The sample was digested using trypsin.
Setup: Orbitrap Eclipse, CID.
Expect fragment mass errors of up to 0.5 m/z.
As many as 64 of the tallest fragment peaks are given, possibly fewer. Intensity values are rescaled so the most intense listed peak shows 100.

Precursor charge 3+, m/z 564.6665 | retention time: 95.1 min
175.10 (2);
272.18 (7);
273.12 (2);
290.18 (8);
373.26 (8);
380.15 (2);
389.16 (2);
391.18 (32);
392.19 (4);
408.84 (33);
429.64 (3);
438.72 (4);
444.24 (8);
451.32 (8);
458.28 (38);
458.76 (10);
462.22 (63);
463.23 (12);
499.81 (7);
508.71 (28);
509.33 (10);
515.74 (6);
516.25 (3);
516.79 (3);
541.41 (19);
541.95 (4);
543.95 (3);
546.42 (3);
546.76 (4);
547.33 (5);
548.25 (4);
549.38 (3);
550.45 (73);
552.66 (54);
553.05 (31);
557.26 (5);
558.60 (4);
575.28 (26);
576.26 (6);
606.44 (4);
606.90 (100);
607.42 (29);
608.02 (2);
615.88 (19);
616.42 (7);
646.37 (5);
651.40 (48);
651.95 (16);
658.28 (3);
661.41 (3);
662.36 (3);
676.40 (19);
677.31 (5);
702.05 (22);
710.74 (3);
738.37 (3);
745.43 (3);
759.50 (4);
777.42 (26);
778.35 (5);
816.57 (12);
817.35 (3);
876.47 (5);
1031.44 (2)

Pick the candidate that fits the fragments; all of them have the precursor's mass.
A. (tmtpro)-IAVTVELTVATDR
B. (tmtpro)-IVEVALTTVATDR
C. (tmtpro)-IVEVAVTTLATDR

Result: C, (tmtpro)-IVEVAVTTLATDR.

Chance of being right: 0.99
Peak annotations: 175.10: y1, 272.18: y2-H2O, 290.18: y2, 389.16: y7++, 391.18: y3, 392.19: y3 isotope, 408.84: b5++, 438.72: y8++, 444.24: y4-H2O, 458.28: b6++, 462.22: y4, 463.23: y4 isotope, 499.81: b7-H2O++, 508.71: b7++, 550.45: b8-H2O++, 557.26: y5-H2O, 575.28: y5, 576.26: y5 isotope, 606.90: b9-H2O++, 615.88: b9++, 646.37: b3, 651.40: b10++, 676.40: y6, 677.31: y6 isotope, 702.05: b11++, 745.43: b4, 777.42: y7, 778.35: y7 isotope, 816.57: b5, 876.47: y8